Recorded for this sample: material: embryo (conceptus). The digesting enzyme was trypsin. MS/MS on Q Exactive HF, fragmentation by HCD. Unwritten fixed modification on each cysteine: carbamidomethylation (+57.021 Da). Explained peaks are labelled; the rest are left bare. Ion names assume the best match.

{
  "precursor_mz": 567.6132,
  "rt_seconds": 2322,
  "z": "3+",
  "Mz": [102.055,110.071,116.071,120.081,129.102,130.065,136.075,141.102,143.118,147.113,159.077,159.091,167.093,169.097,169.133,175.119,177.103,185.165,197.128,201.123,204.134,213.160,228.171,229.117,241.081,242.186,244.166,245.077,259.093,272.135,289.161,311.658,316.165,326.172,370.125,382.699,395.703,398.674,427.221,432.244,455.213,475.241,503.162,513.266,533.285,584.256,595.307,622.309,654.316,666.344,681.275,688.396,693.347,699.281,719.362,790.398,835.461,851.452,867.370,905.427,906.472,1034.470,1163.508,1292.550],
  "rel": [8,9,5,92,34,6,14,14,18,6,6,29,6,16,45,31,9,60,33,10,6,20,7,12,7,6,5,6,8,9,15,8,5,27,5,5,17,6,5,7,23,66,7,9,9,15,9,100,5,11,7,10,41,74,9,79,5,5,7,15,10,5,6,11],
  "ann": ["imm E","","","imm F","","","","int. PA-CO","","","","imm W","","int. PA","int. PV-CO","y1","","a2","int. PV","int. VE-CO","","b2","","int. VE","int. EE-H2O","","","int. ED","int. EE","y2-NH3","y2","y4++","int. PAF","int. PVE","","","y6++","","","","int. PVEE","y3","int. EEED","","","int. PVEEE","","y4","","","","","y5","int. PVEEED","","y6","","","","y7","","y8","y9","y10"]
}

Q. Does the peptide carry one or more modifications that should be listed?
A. Nope.

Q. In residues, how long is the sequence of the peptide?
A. It has 14 residues.

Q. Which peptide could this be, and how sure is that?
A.
1. VIPVEEEDPAFWNR [99%]

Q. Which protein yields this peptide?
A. Alkaline phosphatase (A0A9L0TI55), residues 21 to 34 (other genes whose proteins hold it: 11).

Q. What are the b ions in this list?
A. b2.